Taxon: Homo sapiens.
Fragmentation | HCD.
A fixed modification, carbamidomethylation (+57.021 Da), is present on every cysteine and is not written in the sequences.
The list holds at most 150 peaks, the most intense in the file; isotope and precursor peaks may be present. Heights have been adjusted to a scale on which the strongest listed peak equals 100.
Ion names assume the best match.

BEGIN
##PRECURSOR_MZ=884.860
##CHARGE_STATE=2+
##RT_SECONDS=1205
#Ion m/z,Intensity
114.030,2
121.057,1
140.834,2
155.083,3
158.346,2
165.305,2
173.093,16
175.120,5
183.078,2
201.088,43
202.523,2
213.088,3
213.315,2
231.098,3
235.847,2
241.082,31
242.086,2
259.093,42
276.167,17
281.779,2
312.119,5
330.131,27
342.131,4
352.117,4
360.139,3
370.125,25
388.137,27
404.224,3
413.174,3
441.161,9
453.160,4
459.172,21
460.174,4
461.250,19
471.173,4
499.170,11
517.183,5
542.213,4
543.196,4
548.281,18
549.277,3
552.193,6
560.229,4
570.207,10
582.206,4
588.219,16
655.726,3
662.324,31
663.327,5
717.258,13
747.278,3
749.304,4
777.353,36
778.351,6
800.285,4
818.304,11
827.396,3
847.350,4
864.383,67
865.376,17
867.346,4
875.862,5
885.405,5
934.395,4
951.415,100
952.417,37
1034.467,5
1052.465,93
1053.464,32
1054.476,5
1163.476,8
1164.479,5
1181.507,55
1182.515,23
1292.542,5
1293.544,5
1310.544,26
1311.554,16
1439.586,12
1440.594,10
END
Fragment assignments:
  175.120 y_1
  276.167 y_2
  404.224 y_3
  461.250 y_4
  548.281 y_5
  662.324 y_6
  777.353 y_7
  864.383 y_8
  951.415 y_9
  1052.465 y_10
  1181.507 y_11
  1310.544 y_12
  1439.586 y_13
  201.088 b_2
  330.131 b_3
  459.172 b_4
  588.219 b_5
  717.258 b_6
  818.304 b_7
  847.350 y_8-NH3
  934.395 y_9-NH3
  1292.542 y_12-H2O
  183.078 b_2-H2O
  312.119 b_3-H2O
  441.161 b_4-H2O
  570.207 b_5-H2O
  173.093 a_2
  875.862 prec-H2O^2+
  213.088 ET-H2O internal
  231.098 ET internal
  241.082 EE-H2O internal
  259.093 EE internal
  342.131 EET-H2O internal
  360.139 EET internal
  370.125 EEE-H2O internal
  388.137 EEE internal
  517.183 EEEE internal
  242.086 EE-H2O internal isotope
  460.174 b_4 isotope
  663.327 y_6 isotope
  778.351 y_7 isotope
  952.417 y_9 isotope
  1053.464 y_10 isotope
  1054.476 y_10 2nd isotope
  1182.515 y_11 isotope
  1293.544 y_12-H2O isotope
  1311.554 y_12 isotope
  1440.594 y_13 isotope
Candidates, best first: {"AEEEEETSSDNSGQTR": 0.99}
Modifications: none
Bond coverage: 14 of 15
Residues the ladder does not order: A1-E2